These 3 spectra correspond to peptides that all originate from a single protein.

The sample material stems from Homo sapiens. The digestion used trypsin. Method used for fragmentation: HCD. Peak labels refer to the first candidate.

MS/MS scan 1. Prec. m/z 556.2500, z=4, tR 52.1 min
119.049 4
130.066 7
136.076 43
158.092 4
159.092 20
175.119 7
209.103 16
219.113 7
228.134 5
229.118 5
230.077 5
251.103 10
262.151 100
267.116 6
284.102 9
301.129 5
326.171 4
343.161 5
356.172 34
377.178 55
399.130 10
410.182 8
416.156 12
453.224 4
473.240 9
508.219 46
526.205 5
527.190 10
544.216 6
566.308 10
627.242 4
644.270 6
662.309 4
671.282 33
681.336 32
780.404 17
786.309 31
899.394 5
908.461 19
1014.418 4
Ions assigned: 175.119: y1 +R, 262.151: y2 +S, 377.178: y3 +D, 508.219: y4 +M, 671.282: y5 +Y, 786.309: y6 +D, 899.394: y7 +L, 1014.418: y8 +D, 209.103: b2 +AH, 356.172: b3 +F, 453.224: b4 +P, 566.308: b5 +L, 681.336: b6 +D, 780.404: b7 +V, 908.461: b8 +Q, 662.309: b11²⁺ +WND, 158.092: y1-NH3, 228.134: int(VQ), 229.118: int(LD), 230.077: int(ND), 301.129: int(WN), 326.171: int(PLD), 343.161: int(DVQ), 416.156: int(WND), 473.240: int(FPLD), 544.216: int(QWND), 136.076: immonium Y, 159.092: immonium W
Peptide call: AHFPLDVQWNDLDYMDSR - 0.90

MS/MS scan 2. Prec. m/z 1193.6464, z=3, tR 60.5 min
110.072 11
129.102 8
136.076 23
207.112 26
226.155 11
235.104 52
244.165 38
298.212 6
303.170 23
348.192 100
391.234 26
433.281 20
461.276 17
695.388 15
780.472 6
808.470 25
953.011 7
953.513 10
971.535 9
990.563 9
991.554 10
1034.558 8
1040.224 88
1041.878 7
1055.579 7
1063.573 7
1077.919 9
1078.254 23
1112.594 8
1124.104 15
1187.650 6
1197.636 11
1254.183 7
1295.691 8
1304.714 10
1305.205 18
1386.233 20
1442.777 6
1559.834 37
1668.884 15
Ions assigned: 244.165: y2 +PK, 391.234: y3 +F, 990.563: y8, 991.554: y18²⁺, 1055.579: y19²⁺ +Q, 1124.104: y20²⁺ +H, 1197.636: y21²⁺ +F, 1254.183: y22²⁺ +L, 1304.714: y23²⁺ +T, 1386.233: y24²⁺ +Y, 1442.777: y25²⁺ +L, 1559.834: y27²⁺ +PH, 1077.919: y28³⁺ +L, 235.104: b2 +YA, 348.192: b3 +L, 461.276: b4 +L, 695.388: b6 +PH, 808.470: b7 +L, 971.535: b8 +Y, 1668.884: b14, 953.011: b16²⁺ +HV, 129.102: y1-H2O, 226.155: y2-H2O, 1295.691: y23-H2O²⁺, 207.112: a2, 433.281: a4, 780.472: a7, 1187.650: parent-H2O³⁺, 298.212: int(ALL), 110.072: immonium H, 136.076: immonium Y, 953.513: b16²⁺ isotope, 1078.254: y28³⁺ isotope, 1305.205: y23²⁺ isotope
Peptide call: YALLPHLYTLFHQAHVAGETVARPLFLEFPK - 0.99

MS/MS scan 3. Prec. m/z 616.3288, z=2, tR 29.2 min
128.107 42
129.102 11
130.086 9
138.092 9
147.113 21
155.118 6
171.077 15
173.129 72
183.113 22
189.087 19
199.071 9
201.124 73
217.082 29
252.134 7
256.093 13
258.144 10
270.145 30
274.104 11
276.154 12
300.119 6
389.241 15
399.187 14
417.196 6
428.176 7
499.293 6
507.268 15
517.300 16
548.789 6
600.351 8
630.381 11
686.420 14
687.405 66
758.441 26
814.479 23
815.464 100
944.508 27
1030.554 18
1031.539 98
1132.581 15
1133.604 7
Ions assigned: 147.113: y1 +K, 276.154: y2 +Q(deam), 389.241: y3 +L, 517.300: y4 +Q, 630.381: y5 +L, 687.405: y6 +G, 758.441: y7 +A, 815.464: y8 +G, 944.508: y9 +E, 1031.539: y10 +S, 1132.581: y11 +T, 201.124: b2 +VT, 417.196: b4 +SE, 129.102: y1-H2O, 130.086: y1-NH3, 258.144: y2-H2O, 507.268: y10-H2O²⁺, 183.113: b2-H2O, 270.145: b3-H2O, 399.187: b4-H2O, 173.129: a2, 171.077: int(TS-H2O), 189.087: int(TS), 199.071: int(SE-H2O), 217.082: int(SE), 256.093: int(SEG-H2O), 274.104: int(SEG)
Peptide call: VTSEGAGLQLQ(deam)K - 0.99

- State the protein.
  Lysosomal alpha-glucosidase (GAA, P10253).

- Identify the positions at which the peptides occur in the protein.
  AHFPLDVQWNDLDYMDSR (394-411), YALLPHLYTLFHQAHVAGETVARPLFLEFPK (703-733), VTSEGAGLQLQK (892-903).

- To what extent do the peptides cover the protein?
  6% of the sequence (61 out of 952 residues).